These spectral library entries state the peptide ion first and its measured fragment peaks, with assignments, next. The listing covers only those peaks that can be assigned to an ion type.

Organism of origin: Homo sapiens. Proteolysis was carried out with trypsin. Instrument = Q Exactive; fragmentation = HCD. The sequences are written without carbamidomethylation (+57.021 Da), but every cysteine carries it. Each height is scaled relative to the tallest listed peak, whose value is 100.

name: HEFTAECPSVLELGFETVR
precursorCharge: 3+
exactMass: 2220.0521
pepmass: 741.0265
Peak m/z	intensity	Ion
1400.621	8	b(12)
1346.733	10	y(12)
1271.576	5	b(11)
1249.678	5	y(11)
1162.647	9	y(10)
1158.490	19	b(10)
1140.478	9	b(10)-H2O
1130.489	3	a(10)
1063.579	51	y(9)
1059.420	12	b(9)
1041.410	28	b(9)-H2O
950.495	48	y(8)
932.489	5	y(8)-H2O
875.336	58	b(7)
857.325	6	b(7)-H2O
847.340	6	a(7)
821.453	52	y(7)
715.305	43	b(6)
708.368	100	y(6)
697.293	3	b(6)-H2O
691.348	3	y(6)-NH3
687.312	3	a(6)
651.347	25	y(5)
586.263	16	b(5)
570.743	14	b(10)-H2O(2+)
568.251	5	b(5)-H2O
530.211	4	b(9)(2+)
526.288	5	internal-PSVLE
521.209	14	b(9)-H2O(2+)
515.225	7	b(4)
504.278	12	y(4)
497.216	4	b(4)-H2O
438.173	11	b(7)(2+)
414.178	6	b(3)
397.245	3	internal-PSVL
396.167	4	b(3)-H2O
375.236	13	y(3)
358.157	9	b(6)(2+)
345.123	2	internal-CPS
342.204	2	internal-VLE
327.113	12	internal-CPS-H2O
290.081	3	internal-EC
284.161	6	internal-PSV
274.188	6	y(2)
267.109	13	b(2)
266.150	10	internal-PSV-H2O
243.134	15	internal-LE
215.139	9	internal-LE-CO
213.160	5	internal-VL
185.165	5	internal-VL-CO
185.092	8	internal-PS
175.119	17	y(1)
167.082	25	internal-PS-H2O
157.098	6	internal-PS-CO
133.043	18	immonium C(cam)
P(correct): 99%

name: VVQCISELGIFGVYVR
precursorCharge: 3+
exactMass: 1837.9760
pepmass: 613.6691
Peak m/z	intensity	Ion
986.502	8	b(9)
969.482	3	b(9)-NH3
910.513	25	y(8)
853.487	4	y(7)
816.397	4	b(7)
812.427	2	y(14)-NH3(2+)
798.386	4	b(7)-H2O
740.409	100	y(6)
669.346	4	b(6)-H2O
600.320	4	b(5)
593.341	97	y(5)
536.323	21	y(4)
487.236	4	b(4)
437.252	25	y(3)
420.224	5	y(3)-NH3
402.179	2	internal-QCI
388.168	3	internal-VQC
387.189	3	internal-SELG
370.710	8	y(6)(2+)
327.203	8	b(3)
304.166	2	internal-FGV
289.098	2	internal-QC
274.188	4	y(2)
274.125	3	internal-CI
263.138	3	internal-VY
257.162	2	y(2)-NH3
246.127	2	internal-CI-CO
235.145	2	internal-VY-CO
228.136	2	internal-VQ
205.097	12	internal-FG
201.124	4	internal-IS
199.145	9	b(2)
175.119	19	y(1)
173.128	14	internal-IS-CO
171.150	12	a(2)
136.076	22	immonium Y
133.043	3	immonium C(cam)
P(correct): 99%